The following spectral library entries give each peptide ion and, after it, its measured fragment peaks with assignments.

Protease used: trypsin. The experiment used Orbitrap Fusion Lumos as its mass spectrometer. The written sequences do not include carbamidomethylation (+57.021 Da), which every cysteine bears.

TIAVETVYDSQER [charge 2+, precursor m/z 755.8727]
m/z 129.100 intensiteit 84
m/z 136.076 intensiteit 68 <immonium Y>
m/z 147.112 intensiteit 81
m/z 171.113 intensiteit 131 <int(AV)>
m/z 175.119 intensiteit 279 <y1>
m/z 187.144 intensiteit 690 <a2>
m/z 201.123 intensiteit 70 <int(TV)>
m/z 213.087 intensiteit 62
m/z 215.139 intensiteit 581 <b2>
m/z 216.099 intensiteit 50 <int(SQ)>
m/z 229.118 intensiteit 48 <int(VE)>
m/z 232.139 intensiteit 61
m/z 253.166 intensiteit 56
m/z 268.166 intensiteit 54 <b3-H2O>
m/z 272.168 intensiteit 44
m/z 285.228 intensiteit 138
m/z 286.176 intensiteit 440 <b3>
m/z 296.125 intensiteit 42
m/z 300.155 intensiteit 53 <int(AVE)>
m/z 312.156 intensiteit 80
m/z 371.166 intensiteit 42
m/z 379.161 intensiteit 43
m/z 383.193 intensiteit 59
m/z 391.192 intensiteit 51
m/z 401.201 intensiteit 63 <int(AVET)>
m/z 443.147 intensiteit 43
m/z 504.276 intensiteit 54
m/z 519.251 intensiteit 510 <y4>
m/z 573.268 intensiteit 49
m/z 626.361 intensiteit 112
m/z 634.279 intensiteit 210 <y5>
m/z 668.352 intensiteit 40
m/z 692.366 intensiteit 48
m/z 724.831 intensiteit 51
m/z 725.890 intensiteit 51
m/z 727.408 intensiteit 1000
m/z 733.342 intensiteit 66
m/z 734.362 intensiteit 111
m/z 746.417 intensiteit 55
m/z 747.892 intensiteit 46
m/z 780.325 intensiteit 59
m/z 797.339 intensiteit 611 <y6>
m/z 896.406 intensiteit 244 <y7>
m/z 897.388 intensiteit 94
m/z 920.422 intensiteit 68
m/z 934.386 intensiteit 43
m/z 954.389 intensiteit 177
m/z 996.486 intensiteit 44
m/z 997.454 intensiteit 598 <y8>
m/z 1036.458 intensiteit 50
m/z 1049.467 intensiteit 44
m/z 1067.445 intensiteit 54
m/z 1080.451 intensiteit 43
m/z 1108.483 intensiteit 120 <y9-H2O>
m/z 1126.496 intensiteit 847 <y9>
m/z 1182.507 intensiteit 41
m/z 1207.539 intensiteit 43
m/z 1219.568 intensiteit 48
m/z 1225.563 intensiteit 421 <y10>
m/z 1255.580 intensiteit 45
m/z 1296.594 intensiteit 738 <y11>
m/z 1353.701 intensiteit 396
m/z 1449.768 intensiteit 286
m/z 1492.788 intensiteit 305
Match confidence: 0.99

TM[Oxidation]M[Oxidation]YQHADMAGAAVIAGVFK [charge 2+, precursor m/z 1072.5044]
m/z 228.134 intensiteit 152 <int(AGV)>
m/z 242.149 intensiteit 126 <int(AAV)>
m/z 249.090 intensiteit 312 <b2>
m/z 276.170 intensiteit 183 <y2-H2O>
m/z 294.181 intensiteit 1000 <y2>
m/z 332.128 intensiteit 197 <b3-CH4SO>
m/z 393.248 intensiteit 164 <y3>
m/z 396.125 intensiteit 149 <b3>
m/z 450.268 intensiteit 581 <y4>
m/z 469.204 intensiteit 161
m/z 517.208 intensiteit 137
m/z 521.307 intensiteit 651 <y5>
m/z 531.190 intensiteit 107
m/z 588.242 intensiteit 122
m/z 623.248 intensiteit 144 <b5-CH4SO>
m/z 634.389 intensiteit 394 <y6>
m/z 654.266 intensiteit 206
m/z 697.288 intensiteit 125
m/z 725.297 intensiteit 232
m/z 760.306 intensiteit 238 <b6-CH4SO>
m/z 824.347 intensiteit 137
m/z 825.362 intensiteit 138
m/z 831.342 intensiteit 124 <b7-CH4SO>
m/z 872.441 intensiteit 205
m/z 882.368 intensiteit 141
m/z 932.552 intensiteit 217 <y10>
m/z 946.373 intensiteit 255 <b8-CH4SO>
m/z 959.477 intensiteit 331
m/z 1003.596 intensiteit 108 <y11>
m/z 1009.000 intensiteit 154
m/z 1013.394 intensiteit 108
m/z 1065.499 intensiteit 134
m/z 1077.404 intensiteit 106 <b9-CH4SO>
m/z 1084.453 intensiteit 113
m/z 1135.626 intensiteit 215
m/z 1141.439 intensiteit 186
m/z 1143.595 intensiteit 130
m/z 1149.453 intensiteit 118
m/z 1205.463 intensiteit 335 <b11-CH4SO>
m/z 1212.476 intensiteit 226
m/z 1213.479 intensiteit 243
m/z 1249.658 intensiteit 157 <y13>
m/z 1269.460 intensiteit 390 <b11>
m/z 1270.466 intensiteit 432 <b11 13C>
m/z 1276.515 intensiteit 577
m/z 1283.535 intensiteit 285
m/z 1284.554 intensiteit 220
m/z 1313.512 intensiteit 201
m/z 1320.693 intensiteit 115 <y14>
m/z 1321.687 intensiteit 224
m/z 1322.492 intensiteit 175 <b12-H2O>
m/z 1340.503 intensiteit 624 <b12>
m/z 1347.557 intensiteit 443
m/z 1348.542 intensiteit 604
m/z 1383.620 intensiteit 168
m/z 1411.540 intensiteit 581 <b13>
m/z 1446.616 intensiteit 109 <b14-CH4SO>
m/z 1447.608 intensiteit 329
m/z 1457.745 intensiteit 237 <y15>
m/z 1458.748 intensiteit 256 <y15 13C>
m/z 1510.611 intensiteit 184 <b14>
m/z 1568.800 intensiteit 144
m/z 1940.944 intensiteit 140
m/z 2080.963 intensiteit 387
Match confidence: 0.99